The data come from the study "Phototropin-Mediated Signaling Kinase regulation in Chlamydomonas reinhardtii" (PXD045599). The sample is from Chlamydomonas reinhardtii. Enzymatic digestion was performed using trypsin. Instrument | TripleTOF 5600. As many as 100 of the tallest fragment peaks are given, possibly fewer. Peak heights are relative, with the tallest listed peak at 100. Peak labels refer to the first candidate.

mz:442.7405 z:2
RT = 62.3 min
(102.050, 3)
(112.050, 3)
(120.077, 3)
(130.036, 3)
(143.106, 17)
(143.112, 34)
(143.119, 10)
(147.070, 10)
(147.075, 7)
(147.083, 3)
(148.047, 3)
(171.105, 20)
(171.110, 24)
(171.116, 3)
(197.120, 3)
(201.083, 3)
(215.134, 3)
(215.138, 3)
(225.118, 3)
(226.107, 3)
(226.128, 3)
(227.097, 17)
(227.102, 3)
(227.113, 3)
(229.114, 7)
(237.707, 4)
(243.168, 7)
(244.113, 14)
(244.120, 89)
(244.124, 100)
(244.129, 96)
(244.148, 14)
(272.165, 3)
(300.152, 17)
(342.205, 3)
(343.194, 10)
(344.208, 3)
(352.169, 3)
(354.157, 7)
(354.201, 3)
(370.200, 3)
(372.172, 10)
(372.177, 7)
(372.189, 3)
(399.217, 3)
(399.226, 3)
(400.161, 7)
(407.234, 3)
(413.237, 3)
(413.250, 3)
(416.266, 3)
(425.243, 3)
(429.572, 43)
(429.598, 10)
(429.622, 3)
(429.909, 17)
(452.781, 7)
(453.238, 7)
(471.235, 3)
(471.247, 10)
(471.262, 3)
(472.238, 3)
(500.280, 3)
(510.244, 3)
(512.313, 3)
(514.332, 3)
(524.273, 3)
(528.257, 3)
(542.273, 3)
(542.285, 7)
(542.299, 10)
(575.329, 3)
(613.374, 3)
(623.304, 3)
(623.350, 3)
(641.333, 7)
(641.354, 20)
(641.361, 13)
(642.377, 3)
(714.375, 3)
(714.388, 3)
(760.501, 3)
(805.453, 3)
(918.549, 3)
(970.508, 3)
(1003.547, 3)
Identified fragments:
y1: 147.075
y2: 244.129
y3: 343.194
y4: 472.238
y6: 714.375
b2: 171.110
b3: 300.152
b4: 413.237
b5: 542.285
b6: 641.354
y2-NH3: 227.102
b5-H2O: 524.273
b6-H2O: 623.350
a2: 143.119
a3: 272.165
internal-EIE: 372.172
Proposed peptide: AVEIEVPQ
Certainty: firm
Other possibilities: nothing close
Modifications: none
Calculated monoisotopic mass: 883.4651 Da
Mass error: +1.5 ppm
Intensity explained: 26%
From protein: Cytochrome f (petA, P23577)
Protein positions: 61-68
Cleavage: one end was not made by the enzyme
Order not fixed by the main ion series: A1-V2